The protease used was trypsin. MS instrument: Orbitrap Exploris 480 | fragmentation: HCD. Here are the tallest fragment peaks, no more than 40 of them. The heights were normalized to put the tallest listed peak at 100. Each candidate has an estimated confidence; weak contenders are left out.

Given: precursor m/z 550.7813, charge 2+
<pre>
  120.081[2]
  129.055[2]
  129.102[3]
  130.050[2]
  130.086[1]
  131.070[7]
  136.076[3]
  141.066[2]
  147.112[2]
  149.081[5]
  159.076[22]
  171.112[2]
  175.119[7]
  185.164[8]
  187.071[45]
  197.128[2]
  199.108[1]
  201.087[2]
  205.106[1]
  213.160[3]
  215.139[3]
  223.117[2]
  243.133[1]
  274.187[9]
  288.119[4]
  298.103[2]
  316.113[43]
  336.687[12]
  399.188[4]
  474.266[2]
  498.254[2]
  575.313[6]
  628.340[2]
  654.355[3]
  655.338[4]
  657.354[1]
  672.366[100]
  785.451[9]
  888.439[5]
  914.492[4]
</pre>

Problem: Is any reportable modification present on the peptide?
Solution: None.

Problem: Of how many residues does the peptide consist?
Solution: 10 residues in total.

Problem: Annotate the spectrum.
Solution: y1 +R at 175.119; y2 +V at 274.187; y4 +AE at 474.266; y5 +T at 575.313; y6 +P at 672.366; y6^2 at 336.687; y7 +I at 785.451; y8 +E at 914.492; b2 +DA at 187.071; b3 +E at 316.113; y6-18 at 654.355; y6-17 at 655.338; b3-18 at 298.103; a2 at 159.076; a3 at 288.119; internal PT-28 at 171.112; internal PT at 199.108; internal AE at 201.087; internal EI-28 at 215.139; internal EI at 243.133; internal PTAE at 399.188; internal PTAEV at 498.254

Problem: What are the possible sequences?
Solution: DAEIPTAEVR
Confidence: almost certain

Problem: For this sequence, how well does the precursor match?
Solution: The theoretical m/z is 550.7828, which gives an error of -2.6 ppm.

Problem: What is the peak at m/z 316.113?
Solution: The signal at m/z 316.113 corresponds to b3, namely the first 3 residues (DAE), charge 1+.

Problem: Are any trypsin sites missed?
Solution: The peptide contains none.

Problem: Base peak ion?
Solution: Identity of m/z 672.366: y6 - the last 6 residues (PTAEVR), charge 1+.